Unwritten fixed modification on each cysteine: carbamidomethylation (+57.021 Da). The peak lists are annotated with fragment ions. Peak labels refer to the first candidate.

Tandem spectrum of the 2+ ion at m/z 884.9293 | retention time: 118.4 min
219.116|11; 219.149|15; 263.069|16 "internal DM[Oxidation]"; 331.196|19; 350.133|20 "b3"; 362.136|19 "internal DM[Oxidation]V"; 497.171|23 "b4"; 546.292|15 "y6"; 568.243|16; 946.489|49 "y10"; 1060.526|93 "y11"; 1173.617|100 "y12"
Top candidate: AYDM[Oxidation]VLNGTELGGGSIR
Estimated confidence: 90%
PTMs: oxidation on M4; Elemental formula: C74H121N21O27S; Precursor mass error: -1.2 ppm; Species: Pseudomonas aeruginosa; Precursor neutral mass: 1767.844 Da; Stretches of unproven order: A1-D3, G8-L11, G12-R17

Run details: The sample is from Pseudomonas aeruginosa PAO1. Sample conditions: material: cells; medium: M9 minimal medium; time: 16 h (mid-log phase). The digesting enzyme was trypsin. Acquisition was done on Q Exactive.